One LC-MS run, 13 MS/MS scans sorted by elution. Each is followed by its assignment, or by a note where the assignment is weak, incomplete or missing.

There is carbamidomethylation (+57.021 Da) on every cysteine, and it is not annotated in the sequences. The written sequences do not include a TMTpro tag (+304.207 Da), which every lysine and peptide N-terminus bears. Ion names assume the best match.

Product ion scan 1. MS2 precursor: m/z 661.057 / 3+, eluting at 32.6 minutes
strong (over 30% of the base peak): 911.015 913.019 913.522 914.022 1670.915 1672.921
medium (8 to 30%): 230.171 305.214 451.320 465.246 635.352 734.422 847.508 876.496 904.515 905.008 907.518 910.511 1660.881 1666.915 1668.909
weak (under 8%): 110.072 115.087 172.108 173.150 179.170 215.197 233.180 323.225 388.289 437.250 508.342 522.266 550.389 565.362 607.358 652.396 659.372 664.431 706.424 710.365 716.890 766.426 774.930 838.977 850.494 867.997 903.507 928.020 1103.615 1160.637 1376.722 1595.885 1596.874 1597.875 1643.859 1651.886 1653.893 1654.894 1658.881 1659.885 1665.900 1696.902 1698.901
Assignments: 451.320: y1, 550.389: y2, 664.431: y3, 850.494: y5, 907.518: y6, 465.246: b1, 522.266: b2, 635.352: b3, 734.422: b4, 847.508: b5, 659.372: b10^2+, 437.250: a1, 607.358: a3, 706.424: a4, 305.214: tag ion
Putative peptide: CGLVIGR[Methyl]GGENVK, 0.85 / anything else, 0.15
Monoisotopic mass: 1980.1436 Da | Intensity explained: 20% | Cleavages seen: 10 of 12 | Source protein: Far upstream element-binding protein 2 (KHSRP, Q92945) | Organism: Homo sapiens

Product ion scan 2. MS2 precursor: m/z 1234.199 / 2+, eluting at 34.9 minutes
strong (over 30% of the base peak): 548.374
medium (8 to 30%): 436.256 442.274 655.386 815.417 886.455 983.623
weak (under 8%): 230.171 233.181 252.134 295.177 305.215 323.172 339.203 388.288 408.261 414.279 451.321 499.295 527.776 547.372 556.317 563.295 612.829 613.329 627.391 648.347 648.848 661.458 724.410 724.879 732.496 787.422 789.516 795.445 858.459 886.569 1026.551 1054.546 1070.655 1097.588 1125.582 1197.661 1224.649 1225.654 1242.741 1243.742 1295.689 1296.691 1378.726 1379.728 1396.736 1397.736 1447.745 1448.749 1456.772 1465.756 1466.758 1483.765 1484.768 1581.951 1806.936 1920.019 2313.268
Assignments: 451.321: y1, 548.374: y2, 661.458: y3, 732.496: y4, 789.516: y5, 886.569: y6, 983.623: y7, 1070.655: y8, 1242.741: y10, 442.274: b1, 499.295: b2, 556.317: b3, 655.386: b4, 815.417: b5, 886.455: b6, 1054.546: b8, 1125.582: b9, 1224.649: b10, 612.829: b10^2+, 1295.689: b11, 648.347: b11^2+, 1396.736: b12, 1483.765: b13, 1378.726: b12-H2O, 1465.756: b13-H2O, 414.279: a1, 627.391: a4, 787.422: a5, 858.459: a6, 1026.551: a8, 1097.588: a9, 252.134: int PPG, 323.172: int PPGA, 339.203: int PAAV, 436.256: int PPGAI, 305.215: tag ion, 613.329: b10^2+ isotope, 648.848: b11^2+ isotope, 1225.654: b10 isotope, 1243.742: y10 isotope, 1296.691: b11 isotope, 1379.728: b12-H2O isotope, 1397.736: b12 isotope, 1466.758: b13-H2O isotope, 1484.768: b13 isotope
Putative peptide: HGGVCAPAAVATSPPGAIPK via the M+1 peak, 0.99
Monoisotopic mass: 2465.3710 Da | Intensity explained: 86% | Cleavages seen: 18 of 19 | Source protein: Transforming acidic coiled-coil-containing protein 3 (TACC3, Q9Y6A5) | Organism: Homo sapiens

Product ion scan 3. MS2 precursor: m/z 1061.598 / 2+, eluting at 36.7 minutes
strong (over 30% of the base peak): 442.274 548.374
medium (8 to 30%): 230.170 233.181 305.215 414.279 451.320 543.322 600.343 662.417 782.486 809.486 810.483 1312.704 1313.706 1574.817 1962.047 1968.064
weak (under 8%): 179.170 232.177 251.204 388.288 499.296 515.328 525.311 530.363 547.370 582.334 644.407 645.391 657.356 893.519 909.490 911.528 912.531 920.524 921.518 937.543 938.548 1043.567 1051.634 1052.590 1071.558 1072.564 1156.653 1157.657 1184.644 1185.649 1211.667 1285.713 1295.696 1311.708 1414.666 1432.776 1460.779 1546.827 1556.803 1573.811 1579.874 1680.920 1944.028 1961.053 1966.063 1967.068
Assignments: 451.320: y1, 548.374: y2, 662.417: y3, 809.486: y4, 937.543: y5, 1311.708: y8, 442.274: b1, 543.322: b2, 600.343: b3, 810.483: b5, 911.528: b6, 1071.558: b7, 1184.644: b8, 1312.704: b9, 1573.811: b11, 530.363: y2-H2O, 644.407: y3-H2O, 645.391: y3-NH3, 920.524: y5-NH3, 525.311: b2-H2O, 582.334: b3-H2O, 893.519: b6-H2O, 414.279: a1, 515.328: a2, 782.486: a5, 1043.567: a7, 1156.653: a8, 305.215: tag ion, 912.531: b6 isotope, 938.548: y5 isotope, 1072.564: b7 isotope, 1157.657: a8 isotope, 1185.649: b8 isotope, 1313.706: b9 isotope, 1574.817: b11 isotope
Putative peptide: HTGPITCLQFNPK via the M+1 peak, 0.99
Monoisotopic mass: 2120.1698 Da | Intensity explained: 73% | Cleavages seen: 11 of 12 | Source protein: WD repeat-containing protein 82 (WDR82, Q6UXN9) | Organism: Homo sapiens

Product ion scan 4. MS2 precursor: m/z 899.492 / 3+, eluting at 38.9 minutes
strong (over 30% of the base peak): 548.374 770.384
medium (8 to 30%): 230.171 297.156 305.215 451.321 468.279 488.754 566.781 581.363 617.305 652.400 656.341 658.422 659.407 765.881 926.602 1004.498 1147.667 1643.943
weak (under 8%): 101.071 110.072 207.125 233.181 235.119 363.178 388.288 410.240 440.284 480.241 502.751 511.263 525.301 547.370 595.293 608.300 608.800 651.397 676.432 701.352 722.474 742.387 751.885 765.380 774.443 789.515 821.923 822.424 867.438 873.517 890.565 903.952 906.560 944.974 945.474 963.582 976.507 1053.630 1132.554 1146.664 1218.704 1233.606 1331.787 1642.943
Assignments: 451.321: y1, 548.374: y2, 676.432: y3, 789.515: y4, 890.565: y5, 1053.630: y6, 468.279: b1, 525.301: b2, 656.341: b3, 770.384: b4, 867.438: b5, 1004.498: b6, 502.751: b6^2+, 1132.554: b7, 566.781: b7^2+, 1233.606: b8, 617.305: b8^2+, 701.352: b10^2+, 765.380: b11^2+, 821.923: b12^2+, 658.422: y3-H2O, 659.407: y3-NH3, 608.300: b8-H2O^2+, 944.974: b14-H2O^2+, 440.284: a1, 742.387: a4, 976.507: a6, 207.125: int PH-CO, 235.119: int PH, 297.156: int PAQ, 363.178: int PHQ, 410.240: int PAQL, 101.071: Q immonium, 110.072: H immonium, 305.215: tag ion, 608.800: b8-H2O^2+ isotope, 765.881: b11^2+ isotope, 822.424: b12^2+ isotope, 945.474: b14-H2O^2+ isotope
Putative peptide: YGMNPHQTPAQLYTLQPK via the M+1 peak, 0.99
Monoisotopic mass: 2694.4449 Da | Intensity explained: 69% | Cleavages seen: 16 of 17 | Source protein: Bifunctional purine biosynthesis protein ATIC (ATIC, P31939) | Organism: Homo sapiens

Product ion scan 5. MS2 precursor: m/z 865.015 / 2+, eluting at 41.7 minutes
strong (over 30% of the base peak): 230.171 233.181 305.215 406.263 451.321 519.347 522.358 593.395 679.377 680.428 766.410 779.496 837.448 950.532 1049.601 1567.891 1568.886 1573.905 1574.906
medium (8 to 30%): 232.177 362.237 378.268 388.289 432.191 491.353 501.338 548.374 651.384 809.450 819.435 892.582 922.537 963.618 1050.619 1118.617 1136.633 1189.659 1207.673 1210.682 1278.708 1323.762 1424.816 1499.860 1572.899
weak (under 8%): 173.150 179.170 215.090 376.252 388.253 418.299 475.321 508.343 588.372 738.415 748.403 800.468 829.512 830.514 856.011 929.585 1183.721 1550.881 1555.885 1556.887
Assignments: 451.321: y1, 522.358: y2, 593.395: y3, 680.428: y4, 779.496: y5, 892.582: y6, 963.618: y7, 1210.682: y9, 1323.762: y10, 406.263: b1, 519.347: b2, 679.377: b3, 766.410: b4, 837.448: b5, 950.532: b6, 1049.601: b7, 1136.633: b8, 1207.673: b9, 1278.708: b10, 501.338: b2-H2O, 748.403: b4-H2O, 819.435: b5-H2O, 1118.617: b8-H2O, 1189.659: b9-H2O, 378.268: a1, 491.353: a2, 651.384: a3, 738.415: a4, 809.450: a5, 922.537: a6, 856.011: precursor-H2O^2+, 432.191: int ICSA, 305.215: tag ion
Putative peptide: TICSAIVSAAK, 0.99
Monoisotopic mass: 1728.0101 Da | Intensity explained: 67% | Cleavages seen: 10 of 10 | Source protein: Cytosol aminopeptidase (LAP3, P28838) | Organism: Homo sapiens

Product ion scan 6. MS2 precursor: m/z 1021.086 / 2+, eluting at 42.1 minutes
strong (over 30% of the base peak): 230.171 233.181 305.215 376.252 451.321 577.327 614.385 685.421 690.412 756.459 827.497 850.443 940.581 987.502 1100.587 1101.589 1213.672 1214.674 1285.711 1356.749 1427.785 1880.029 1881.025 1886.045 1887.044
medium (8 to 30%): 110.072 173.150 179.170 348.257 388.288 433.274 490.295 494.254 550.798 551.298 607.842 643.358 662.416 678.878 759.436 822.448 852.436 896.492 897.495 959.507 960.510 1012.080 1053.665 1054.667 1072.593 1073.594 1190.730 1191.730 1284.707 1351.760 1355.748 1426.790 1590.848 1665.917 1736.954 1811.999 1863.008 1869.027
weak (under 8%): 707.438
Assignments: 451.321: y1, 614.385: y2, 685.421: y3, 756.459: y4, 827.497: y5, 940.581: y6, 1053.665: y7, 1190.730: y8, 376.252: b1, 433.274: b2, 490.295: b3, 577.327: b4, 690.412: b5, 850.443: b6, 987.502: b7, 494.254: b7^2+, 1100.587: b8, 550.798: b8^2+, 1213.672: b9, 1284.707: b10, 1355.748: b11, 1426.790: b12, 348.257: a1, 662.416: a5, 822.448: a6, 959.507: a7, 1072.593: a8, 110.072: H immonium, 305.215: tag ion, 551.298: b8^2+ isotope, 960.510: a7 isotope, 1054.667: y7 isotope, 1073.594: a8 isotope, 1101.589: b8 isotope, 1191.730: y8 isotope, 1214.674: b9 isotope, 1285.711: b10 isotope, 1356.749: b11 isotope, 1427.785: b12 isotope
Putative peptide: AGGSLCHILAAAYK via the M+1 peak, 0.99
Monoisotopic mass: 2039.1483 Da | Intensity explained: 71% | Cleavages seen: 13 of 13 | Source protein: SWI/SNF complex subunit SMARCC2 (SMARCC2, Q8TAQ2) | Organism: Homo sapiens

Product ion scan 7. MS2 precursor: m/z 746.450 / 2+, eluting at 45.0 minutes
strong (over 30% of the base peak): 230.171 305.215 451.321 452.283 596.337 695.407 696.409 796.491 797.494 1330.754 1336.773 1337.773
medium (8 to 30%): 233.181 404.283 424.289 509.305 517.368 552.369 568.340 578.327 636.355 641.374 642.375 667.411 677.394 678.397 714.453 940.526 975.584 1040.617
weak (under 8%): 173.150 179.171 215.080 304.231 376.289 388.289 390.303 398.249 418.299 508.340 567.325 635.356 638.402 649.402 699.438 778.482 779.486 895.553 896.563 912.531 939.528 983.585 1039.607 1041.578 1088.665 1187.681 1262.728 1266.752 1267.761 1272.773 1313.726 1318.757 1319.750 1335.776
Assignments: 451.321: y1, 552.369: y2, 699.438: y3, 796.491: y4, 895.553: y5, 1039.607: y7, 452.283: b1, 509.305: b2, 596.337: b3, 695.407: b4, 939.528: b6, 778.482: y4-H2O, 578.327: b3-H2O, 677.394: b4-H2O, 424.289: a1, 568.340: a3, 667.411: a4, 305.215: tag ion, 678.397: b4-H2O isotope, 696.409: b4 isotope, 779.486: y4-H2O isotope, 797.494: y4 isotope, 896.563: y5 isotope, 940.526: b6 isotope, 1040.617: y7 isotope
Putative peptide: FGSVPFTK via the M+1 peak, 0.99
Monoisotopic mass: 1489.8790 Da | Intensity explained: 61% | Cleavages seen: 7 of 7 | Source protein: Exocyst complex component 7 (EXOC7, Q9UPT5) | Organism: Homo sapiens

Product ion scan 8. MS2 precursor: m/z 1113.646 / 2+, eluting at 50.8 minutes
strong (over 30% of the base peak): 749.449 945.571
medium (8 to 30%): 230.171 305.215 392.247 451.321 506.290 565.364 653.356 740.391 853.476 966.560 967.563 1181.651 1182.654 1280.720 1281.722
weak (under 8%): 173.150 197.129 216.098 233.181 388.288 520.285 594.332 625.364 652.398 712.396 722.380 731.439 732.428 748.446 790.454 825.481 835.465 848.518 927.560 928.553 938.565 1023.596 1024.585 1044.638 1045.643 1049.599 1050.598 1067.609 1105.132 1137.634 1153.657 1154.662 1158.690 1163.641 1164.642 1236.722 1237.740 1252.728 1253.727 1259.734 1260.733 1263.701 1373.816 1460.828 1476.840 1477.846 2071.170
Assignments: 451.321: y1, 565.364: y2, 652.398: y3, 749.449: y4, 848.518: y5, 945.571: y6, 1044.638: y7, 1158.690: y8, 1259.734: y9, 392.247: b1, 506.290: b2, 653.356: b3, 740.391: b4, 853.476: b5, 966.560: b6, 1067.609: b7, 1181.651: b8, 1280.720: b9, 1476.840: b11, 731.439: y4-H2O, 732.428: y4-NH3, 927.560: y6-H2O, 722.380: b4-H2O, 835.465: b5-H2O, 1049.599: b7-H2O, 1163.641: b8-H2O, 1263.701: b9-NH3, 625.364: a3, 712.396: a4, 825.481: a5, 938.565: a6, 1153.657: a8, 1252.728: a9, 197.129: int VP, 216.098: int TN, 305.215: tag ion, 967.563: b6 isotope, 1045.643: y7 isotope, 1050.598: b7-H2O isotope, 1154.662: a8 isotope, 1164.642: b8-H2O isotope, 1182.654: b8 isotope, 1253.727: a9 isotope, 1260.733: y9 isotope, 1281.722: b9 isotope, 1477.846: b11 isotope
Putative peptide: SNFSLLTNVPVPSNK via the M+1 peak, 0.99
Monoisotopic mass: 2224.2713 Da | Intensity explained: 90% | Cleavages seen: 14 of 14 | Source protein: 3',5'-cyclic-AMP phosphodiesterase 4A (PDE4A, P27815) | Organism: Homo sapiens

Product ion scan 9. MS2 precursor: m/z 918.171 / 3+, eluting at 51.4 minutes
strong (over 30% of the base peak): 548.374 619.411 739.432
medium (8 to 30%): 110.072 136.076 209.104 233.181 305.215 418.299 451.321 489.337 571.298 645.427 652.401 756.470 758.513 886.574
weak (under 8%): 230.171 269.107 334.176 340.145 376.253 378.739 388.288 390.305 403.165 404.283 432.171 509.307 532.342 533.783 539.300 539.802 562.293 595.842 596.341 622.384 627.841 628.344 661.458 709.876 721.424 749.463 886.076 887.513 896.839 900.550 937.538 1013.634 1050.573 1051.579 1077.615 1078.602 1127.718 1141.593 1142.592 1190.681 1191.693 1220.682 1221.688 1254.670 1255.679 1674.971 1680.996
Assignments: 451.321: y1, 548.374: y2, 619.411: y3, 756.470: y4, 378.739: y4^2+, 887.513: y5, 1050.573: y6, 1220.682: y8, 418.299: b1, 489.337: b2, 652.401: b3, 739.432: b4, 937.538: b6, 1141.593: b8, 1254.670: b9, 721.424: b4-H2O, 1190.681: b9-CH4SO, 390.305: a1, 209.104: int HA, 269.107: int MH, 334.176: int GLY, 340.145: int MHA, 403.165: int PTM[Oxidation]G, 432.171: int YMH, 110.072: H immonium, 136.076: Y immonium, 305.215: tag ion, 1051.579: y6 isotope, 1142.592: b8 isotope, 1191.693: b9-CH4SO isotope, 1221.688: y8 isotope, 1255.679: b9 isotope
Putative peptide: LAYSPTM[Oxidation]GLYLGIYMHAPK via the M+2 peak, 0.99
Monoisotopic mass: 2749.4832 Da | Intensity explained: 69% | Cleavages seen: 14 of 18 | Source protein: Nuclear pore complex protein Nup160 (NUP160, Q12769) | Organism: Homo sapiens

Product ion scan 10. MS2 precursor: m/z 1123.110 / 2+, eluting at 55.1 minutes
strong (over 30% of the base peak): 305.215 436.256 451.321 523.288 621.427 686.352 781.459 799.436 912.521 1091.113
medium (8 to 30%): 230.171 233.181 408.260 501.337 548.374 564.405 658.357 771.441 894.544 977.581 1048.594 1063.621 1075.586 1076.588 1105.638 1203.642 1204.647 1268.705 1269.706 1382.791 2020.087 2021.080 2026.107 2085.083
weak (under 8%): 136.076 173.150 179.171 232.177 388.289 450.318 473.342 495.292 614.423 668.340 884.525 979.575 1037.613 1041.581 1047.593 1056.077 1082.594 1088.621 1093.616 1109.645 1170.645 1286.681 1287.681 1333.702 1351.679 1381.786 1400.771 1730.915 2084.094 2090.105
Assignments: 451.321: y1, 564.405: y2, 621.427: y3, 781.459: y4, 894.544: y5, 1041.581: y6, 436.256: b1, 523.288: b2, 686.352: b3, 799.436: b4, 912.521: b5, 1075.586: b6, 1203.642: b7, 977.581: y6-CH4SO, 1105.638: y7-CH4SO, 1268.705: y8-CH4SO, 1381.786: y9-CH4SO, 668.340: b3-H2O, 1286.681: b8-CH4SO, 408.260: a1, 495.292: a2, 658.357: a3, 771.441: a4, 884.525: a5, 1047.593: a6, 136.076: Y immonium, 305.215: tag ion, 1048.594: a6 isotope, 1076.588: b6 isotope, 1204.647: b7 isotope, 1269.706: y8-CH4SO isotope, 1287.681: b8-CH4SO isotope, 1382.791: y9-CH4SO isotope
Putative peptide: MSYLLYQM[Oxidation]LCGIK via the M+1 peak, 0.90 / MSYLLYQ[Deamidated]M[Oxidation]LCGIK, 0.05
A deamidated peptide is hard to tell from a heavier isotope of the unmodified one.
Monoisotopic mass: 2243.2013 Da | Intensity explained: 71% | Cleavages seen: 12 of 12

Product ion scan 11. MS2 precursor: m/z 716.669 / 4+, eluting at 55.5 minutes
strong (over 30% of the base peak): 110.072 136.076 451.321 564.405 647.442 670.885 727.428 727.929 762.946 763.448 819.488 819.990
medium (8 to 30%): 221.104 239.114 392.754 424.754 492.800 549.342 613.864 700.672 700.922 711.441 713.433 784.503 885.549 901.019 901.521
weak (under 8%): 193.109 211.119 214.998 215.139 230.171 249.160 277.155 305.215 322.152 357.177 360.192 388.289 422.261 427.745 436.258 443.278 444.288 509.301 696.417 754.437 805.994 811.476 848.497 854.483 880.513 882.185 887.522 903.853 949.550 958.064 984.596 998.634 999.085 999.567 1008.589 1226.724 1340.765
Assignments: 451.321: y1, 564.405: y2, 711.441: y3, 848.497: y4, 424.754: y4^2+, 949.550: y5, 436.258: b5^2+, 984.596: b6, 492.800: b6^2+, 549.342: b7^2+, 1226.724: b8, 613.864: b8^2+, 1340.765: b9, 670.885: b9^2+, 727.428: b10^2+, 762.946: b11^2+, 819.488: b12^2+, 901.019: b13^2+, 647.442: y3-CH4SO, 784.503: y4-CH4SO, 392.754: y4-CH4SO^2+, 885.549: y5-CH4SO, 998.634: y6-CH4SO, 854.483: b5-NH3, 427.745: b5-NH3^2+, 754.437: b11-NH3^2+, 999.085: b15-H2O^2+, 999.567: b15-NH3^2+, 211.119: int TH-CO, 215.139: int LT, 221.104: int TH-H2O, 239.114: int TH, 249.160: int LY-CO, 277.155: int LY, 357.177: int LEN, 110.072: H immonium, 136.076: Y immonium, 305.215: tag ion, 727.929: b10^2+ isotope, 763.448: b11^2+ isotope, 819.990: b12^2+ isotope, 901.521: b13^2+ isotope
Putative peptide: RPNQALLENIALYLTHM[Oxidation]LK via the M+1 peak, 0.99
Monoisotopic mass: 2861.6447 Da | Intensity explained: 89% | Cleavages seen: 14 of 18 | Source protein: Cysteine--tRNA ligase, cytoplasmic (CARS1, P49589) | Organism: Homo sapiens

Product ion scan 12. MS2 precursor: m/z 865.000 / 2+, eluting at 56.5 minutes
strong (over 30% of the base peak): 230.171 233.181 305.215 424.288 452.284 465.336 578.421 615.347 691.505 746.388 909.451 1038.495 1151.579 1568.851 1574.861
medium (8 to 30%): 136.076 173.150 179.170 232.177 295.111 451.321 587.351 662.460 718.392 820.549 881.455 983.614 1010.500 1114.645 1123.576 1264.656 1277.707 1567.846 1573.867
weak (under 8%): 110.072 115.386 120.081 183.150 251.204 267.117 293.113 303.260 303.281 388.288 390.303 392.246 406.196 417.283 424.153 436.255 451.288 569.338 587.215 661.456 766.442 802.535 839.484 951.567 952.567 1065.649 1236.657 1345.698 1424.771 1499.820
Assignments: nothing assigned
Putative peptide: none found

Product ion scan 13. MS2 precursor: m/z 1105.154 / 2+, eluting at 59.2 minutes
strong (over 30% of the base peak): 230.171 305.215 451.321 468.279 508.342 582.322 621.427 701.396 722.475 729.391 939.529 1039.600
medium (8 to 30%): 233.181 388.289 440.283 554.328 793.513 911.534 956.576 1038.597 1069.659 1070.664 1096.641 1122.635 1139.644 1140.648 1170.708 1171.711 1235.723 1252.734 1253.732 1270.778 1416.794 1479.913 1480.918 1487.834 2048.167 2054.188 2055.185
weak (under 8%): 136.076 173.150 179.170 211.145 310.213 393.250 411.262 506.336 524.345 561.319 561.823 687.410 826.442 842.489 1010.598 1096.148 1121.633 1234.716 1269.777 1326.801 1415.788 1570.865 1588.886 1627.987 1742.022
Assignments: 451.321: y1, 508.342: y2, 621.427: y3, 722.475: y4, 793.513: y5, 956.576: y6, 1069.659: y7, 1170.708: y8, 1269.777: y9, 1479.913: y11, 468.279: b1, 582.322: b2, 729.391: b3, 826.442: b4, 939.529: b5, 1038.597: b6, 1139.644: b7, 1252.734: b8, 1415.788: b9, 1121.633: b7-H2O, 1234.716: b8-H2O, 1570.865: b11-NH3, 440.283: a1, 554.328: a2, 701.396: a3, 911.534: a5, 1010.598: a6, 1096.148: precursor-NH3^2+, 211.145: int PL, 310.213: int PLV, 411.262: int PLVT, 524.345: int PLVTL, 687.410: int PLVTLY, 136.076: Y immonium, 305.215: tag ion, 1039.600: b6 isotope, 1070.664: y7 isotope, 1096.641: precursor-NH3^2+ isotope, 1122.635: b7-H2O isotope, 1140.648: b7 isotope, 1171.711: y8 isotope, 1235.723: b8-H2O isotope, 1253.732: b8 isotope, 1270.778: y9 isotope, 1416.794: b9 isotope, 1480.918: y11 isotope
Putative peptide: YNFPLVTLYATLGK via the M+1 peak, 0.99
Monoisotopic mass: 2207.2851 Da | Intensity explained: 85% | Cleavages seen: 13 of 13 | Source protein: Long-chain-fatty-acid--CoA ligase 4 (ACSL4, O60488) | Organism: Homo sapiens

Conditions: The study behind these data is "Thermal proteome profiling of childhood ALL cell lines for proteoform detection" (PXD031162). Sample species: Homo sapiens. Thermal proteome profiling of 20 childhood B cell precursor acute lymphoblastic leukemia cell lines was used to detect functional proteoform groups from peptide melting curves and to link proteoform thermal stability to drug sensitivity. Each TMTpro 16-plex set combines eight heating temperatures (41–63 °C) of two cell lines and was deeply fractionated by HiRIEF before LC-MS/MS. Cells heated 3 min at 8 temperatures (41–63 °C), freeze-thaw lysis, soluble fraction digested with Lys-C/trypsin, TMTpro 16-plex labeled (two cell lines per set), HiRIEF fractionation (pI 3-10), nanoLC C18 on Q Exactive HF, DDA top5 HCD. Experimental condition: material: cells; health: childhood B cell precursor acute lymphoblastic leukemia; extract: soluble protein after heat treatment; fraction: 56. Peptides were produced with trypsin as the protease. Peptides were fragmented with HCD and the spectra were recorded on Q Exactive HF.